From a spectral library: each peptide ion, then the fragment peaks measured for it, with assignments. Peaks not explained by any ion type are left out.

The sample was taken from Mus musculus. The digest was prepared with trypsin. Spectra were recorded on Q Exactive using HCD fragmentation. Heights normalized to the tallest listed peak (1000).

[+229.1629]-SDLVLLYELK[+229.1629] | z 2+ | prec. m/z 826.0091
136.076=77 [Y immonium];185.165=12 [int LV-CO];201.124=76 [int DL-CO];213.160=24 [int LV];229.118=14 [int DL];230.171=694 [cleaved tag]
243.134=11 [int EL];289.207=65 [a1];293.114=11 [int YE];317.203=97 [b1];328.187=12 [int DLV];359.250=10 [y1-NH3]
376.276=487 [y1];406.198=13 [int LYE];414.218=41 [b2-H2O];432.230=1000 [b2];489.361=373 [y2];517.320=67 [a3]
519.282=13 [int LLYE];545.314=534 [b3];600.394=36 [y3-H2O];616.387=119 [a4];618.402=162 [y3];626.371=11 [b4-H2O]
644.382=535 [b4];729.468=53 [a5];757.467=356 [b5];781.467=224 [y4];817.501=11 [p-NH3^2];842.555=29 [a6]
870.552=221 [b6];894.551=150 [y5];1007.635=140 [y6];1033.616=55 [b7];1106.703=32 [y7];1162.658=59 [b8]
1219.790=39 [y8];1275.740=11 [b9]
Estimated confidence: very high, 99%

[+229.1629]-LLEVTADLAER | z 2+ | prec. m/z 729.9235
102.056=25 [E immonium];112.087=51 [R-NH3 immonium];145.097=13 [int TA-CO];157.109=25 [y1-H2O];157.134=33 [int LA-CO];158.093=110 [y1-NH3]
173.092=54 [int TA];175.119=654 [y1];185.129=42 [int LA];201.087=53 [int AE];201.124=49 [int VT];229.118=36 [int EV]
230.170=1000 [cleaved tag];243.134=40 [int LE];287.135=69 [y2-NH3];288.119=90 [int TAD];300.155=23 [int ADL];304.162=34 [y2]
314.171=25 [int LAE];315.260=311 [a1];343.255=519 [b1];358.173=51 [y3-NH3];375.199=42 [y3];428.345=63 [a2]
456.339=231 [b2];471.257=48 [y4-NH3];488.283=828 [y4];557.386=64 [a3];585.382=491 [b3];586.285=26 [y5-NH3]
603.310=41 [y5];656.456=34 [a4];674.351=32 [y6];684.450=233 [b4];767.488=59 [b5-H2O];775.395=59 [y7]
785.496=74 [b5];838.523=31 [b6-H2O];856.533=39 [b6];874.464=131 [y8];971.562=395 [b7];985.498=12 [y9-H2O]
986.495=13 [y9-H2O isotope];1003.507=89 [y9];1084.649=45 [b8];1116.590=155 [y10];1155.678=22 [b9]
Estimated confidence: very high, 99%

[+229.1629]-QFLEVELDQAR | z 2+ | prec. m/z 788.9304
101.071=45 [Q immonium];102.055=42 [E immonium];112.087=72 [R-NH3 immonium];120.081=45 [F immonium];157.108=34 [y1-H2O];158.092=222 [y1-NH3]
175.119=587 [y1];200.103=33 [int QA];201.123=37 [int EV-CO];211.108=18 [int EV-H2O];215.139=21 [int LE-CO];225.124=31 [int LE-H2O]
229.118=100 [int EV];229.130=69 [y2-NH3];230.170=781 [cleaved tag];233.165=39 [int FL-CO];243.134=52 [int LE];244.093=74 [int DQ]
246.156=82 [y2];261.160=43 [int FL];315.130=25 [int DQA];330.234=411 [a1];340.149=37 [int EVE-H2O];342.202=18 [int LEV]
356.204=146 [y3-H2O];357.190=86 [y3-NH3];358.161=28 [int EVE];358.229=733 [b1];374.215=1000 [y3];390.202=43 [int FLE]
471.246=16 [int LEVE];472.215=40 [y4-NH3];477.302=163 [a2];488.270=16 [b2-NH3];489.242=52 [y4];505.297=419 [b2]
585.297=23 [y5-NH3];590.386=64 [a3];602.326=196 [y5];618.381=263 [b3];719.428=62 [a4];730.398=20 [b4-NH3]
731.363=42 [y6];747.424=506 [b4];780.420=35 [p-NH3^2];818.497=29 [a5];830.436=140 [y7];846.492=212 [b5]
941.469=29 [y8-H2O];947.543=21 [a6];958.511=19 [b6-NH3];959.479=82 [y8];975.536=236 [b6];1072.564=86 [y9]
1088.619=29 [b7];1203.647=100 [b8];1219.633=135 [y10]
Estimated confidence: very high, 99%

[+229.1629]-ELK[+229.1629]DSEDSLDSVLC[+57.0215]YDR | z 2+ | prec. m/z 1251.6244
112.087=88 [R-NH3 immonium];133.043=41 [C(cam) immonium];136.076=101 [Y immonium];157.108=36 [y1-H2O];158.092=171 [y1-NH3];175.119=1000 [y1]
230.170=901 [cleaved tag];273.119=26 [y2-NH3];274.120=39 [int LC[+57.0215]];290.147=31 [y2];296.107=116 [int C[+57.0215]Y-CO];324.102=19 [int C[+57.0215]Y]
331.218=170 [a1];359.213=364 [b1];436.182=81 [y3-NH3];444.300=37 [a2];453.208=33 [y3];472.298=87 [b2]
596.216=40 [y4-NH3];613.240=85 [y4];681.863=31 [b8^2];726.321=35 [y5];795.916=144 [b10^2];801.557=34 [a3]
825.388=36 [y6];829.555=124 [b3];830.421=36 [b11-H2O^2];830.928=48 [b11-NH3^2];839.430=83 [b11^2];839.932=104 [b11^2 isotope]
879.959=29 [b12-H2O^2];894.415=40 [y7-H2O];912.424=804 [y7];944.580=428 [b4];1160.659=31 [b6];1227.567=208 [y10]
1243.119=115 [p-NH3^2];1275.679=240 [b7];1558.671=143 [y13];1590.814=42 [b10]
Estimated confidence: very high, 99%

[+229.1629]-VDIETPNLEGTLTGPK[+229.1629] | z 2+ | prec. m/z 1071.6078
212.103=68 [int PN];230.170=804 [cleaved tag];301.244=153 [a1];325.187=29 [int PNL];329.239=207 [b1];376.276=165 [y1]
426.236=12 [int TPNL];444.266=1000 [b2];454.230=27 [int PNLE];473.329=311 [y2];512.341=21 [y3-H2O];529.355=66 [a3]
530.351=342 [y3];557.350=183 [b3];613.387=17 [y4-H2O];631.399=226 [y4];658.398=86 [a4];686.393=360 [b4]
744.481=57 [y5];759.446=63 [a5];769.430=75 [b5-H2O];787.441=169 [b5];793.429=17 [y13^2];845.531=29 [y6]
902.552=119 [y7];970.543=10 [a7];998.536=52 [b7];1013.581=12 [y8-H2O];1031.593=45 [y8];1062.600=17 [p-H2O^2]
1063.102=25 [p-NH3^2];1111.628=15 [b8];1144.678=18 [y9];1240.666=28 [b9];1241.675=29 [b9 isotope];1338.754=14 [y11-NH3]
1355.777=76 [y11];1356.779=85 [y11 isotope];1380.718=12 [b11-H2O];1456.813=17 [y12];1457.811=18 [y12 isotope];1511.814=10 [b12]
Estimated confidence: very high, 99%

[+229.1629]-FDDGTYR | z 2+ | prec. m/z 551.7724
112.087=110 [R-NH3 immonium];120.081=74 [F immonium];136.076=579 [Y immonium];157.109=61 [y1-H2O];158.093=277 [y1-NH3];175.119=1000 [y1]
230.171=857 [cleaved tag];321.156=114 [y2-NH3];338.182=26 [y2];349.243=41 [a1];377.239=65 [b1];478.241=68 [y4-H2O]
492.266=277 [b2];496.252=708 [y4];607.293=321 [b3];611.280=193 [y5];664.315=138 [b4];726.306=46 [y6]
737.366=114 [a5];747.350=72 [b5-H2O];765.363=124 [b5]
Estimated confidence: very high, 99%